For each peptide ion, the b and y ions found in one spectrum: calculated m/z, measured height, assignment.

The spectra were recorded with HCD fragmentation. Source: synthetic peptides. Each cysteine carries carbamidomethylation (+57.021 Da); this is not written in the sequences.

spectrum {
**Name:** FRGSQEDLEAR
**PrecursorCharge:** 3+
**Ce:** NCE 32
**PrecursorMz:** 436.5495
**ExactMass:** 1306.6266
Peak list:
(175.119 32) (y1+)
(224.619 2) (b4++)
(244.645 6) (y4++)
(246.156 98) (y2+)
(288.648 5) (b5++)
(304.177 14) (b2+)
(353.169 3) (b6++)
(361.198 7) (b3+)
(375.199 100) (y3+)
(410.683 2) (b7++)
(448.230 33) (b4+)
(488.283 68) (y4+)
(576.289 49) (b5+)
(603.310 58) (y5+)
(705.331 11) (b6+)
(732.352 16) (y6+)
(820.358 29) (b7+)
}

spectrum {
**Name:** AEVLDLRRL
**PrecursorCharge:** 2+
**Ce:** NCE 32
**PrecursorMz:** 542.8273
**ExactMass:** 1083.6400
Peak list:
(201.087 68) (b2+)
(279.198 100) (y4++)
(288.203 8) (y2+)
(300.155 36) (b3+)
(336.711 4) (y5++)
(442.787 88) (y7++)
(444.304 8) (y3+)
(477.280 20) (b8++)
(528.266 8) (b5+)
(557.388 20) (y4+)
(672.415 12) (y5+)
(785.499 8) (y6+)
(797.452 8) (b7+)
}

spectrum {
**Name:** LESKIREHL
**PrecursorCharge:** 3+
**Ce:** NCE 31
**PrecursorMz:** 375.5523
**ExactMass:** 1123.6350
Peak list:
(132.102 16) (y1+)
(243.134 19) (b2+)
(269.161 21) (y2+)
(398.245 16) (y6++)
(441.761 63) (y7++)
(497.277 71) (b8++)
(506.283 14) (y8++)
(554.305 64) (y4+)
(667.389 100) (y5+)
(795.484 25) (y6+)
(882.516 11) (y7+)
}

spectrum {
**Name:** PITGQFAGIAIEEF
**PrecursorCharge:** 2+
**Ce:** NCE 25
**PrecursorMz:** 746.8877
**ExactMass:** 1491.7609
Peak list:
(166.086 58) (y1+)
(211.144 4) (b2+)
(295.129 34) (y2+)
(312.192 5) (b3+)
(424.171 23) (y3+)
(497.272 12) (b5+)
(537.255 11) (y4+)
(608.293 20) (y5+)
(644.340 17) (b6+)
(715.377 29) (b7+)
(772.399 24) (b8+)
(885.483 74) (b9+)
(956.520 100) (b10+)
(1069.604 50) (b11+)
(1198.647 33) (b12+)
(1327.689 13) (b13+)
}

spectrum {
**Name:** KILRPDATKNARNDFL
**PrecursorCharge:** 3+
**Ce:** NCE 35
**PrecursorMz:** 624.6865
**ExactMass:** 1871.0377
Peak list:
(132.102 47) (y1+)
(242.186 10) (b2+)
(279.170 15) (y2+)
(362.229 10) (b6++)
(397.748 5) (b7++)
(448.272 5) (b8++)
(489.262 12) (y8++)
(511.371 10) (b4+)
(512.319 12) (b9++)
(539.786 5) (y9++)
(569.341 12) (b10++)
(575.304 20) (y10++)
(664.341 12) (y5+)
(681.344 8) (y12++)
(682.910 5) (b12++)
(723.451 47) (b6+)
(735.378 35) (y6+)
(739.931 5) (b13++)
(759.395 18) (y13++)
(794.488 12) (b7+)
(797.445 85) (b14++)
(815.937 88) (y14++)
(849.421 100) (y7+)
(870.979 23) (b15++)
(872.479 80) (y15++)
(895.536 28) (b8+)
(977.516 20) (y8+)
(1078.564 5) (y9+)
(1149.601 12) (y10+)
(1361.681 5) (y12+)
}

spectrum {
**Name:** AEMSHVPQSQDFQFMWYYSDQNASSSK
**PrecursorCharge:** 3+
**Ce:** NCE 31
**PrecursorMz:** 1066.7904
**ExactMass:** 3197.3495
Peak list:
(147.113 4) (y1+)
(201.087 9) (b2+)
(234.145 13) (y2+)
(321.177 21) (y3+)
(408.209 36) (y4+)
(479.246 25) (y5+)
(556.218 46) (b5+)
(593.289 24) (y6+)
(605.761 13) (b11++)
(655.287 87) (b6+)
(721.348 32) (y7+)
(743.325 23) (b13++)
(816.859 13) (b14++)
(836.374 32) (y8+)
(880.398 19) (b8+)
(923.406 78) (y9+)
(1086.470 100) (y10+)
(1095.489 10) (b10+)
(1210.516 16) (b11+)
(1249.533 73) (y11+)
(1435.612 51) (y12+)
(1566.653 15) (y13+)
(1713.721 9) (y14+)
(1763.752 9) (b15+)
}

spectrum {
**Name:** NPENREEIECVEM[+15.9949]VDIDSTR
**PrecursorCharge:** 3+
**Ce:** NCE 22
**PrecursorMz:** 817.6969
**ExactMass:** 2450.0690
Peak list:
(363.199 15) (y3+)
(476.724 15) (y8++)
(478.226 31) (y4+)
(541.245 23) (y9++)
(556.254 31) (b9++)
(590.779 31) (y10++)
(636.270 46) (b10++)
(670.795 23) (y11++)
(685.804 46) (b11++)
(706.337 100) (y6+)
(735.316 23) (y12++)
(750.325 69) (b12++)
(791.858 15) (y13++)
(805.405 62) (y7+)
(823.843 69) (b13++)
(869.375 15) (b7+)
(873.377 54) (b14++)
(930.891 23) (b15++)
(952.440 46) (y8+)
(982.459 23) (b8+)
(987.433 23) (b16++)
(1044.946 8) (b17++)
(1081.483 69) (y9+)
(1111.501 31) (b9+)
(1180.551 15) (y10+)
(1271.532 15) (b10+)
(1340.582 8) (y11+)
(1370.600 15) (b11+)
(1499.643 8) (b12+)
}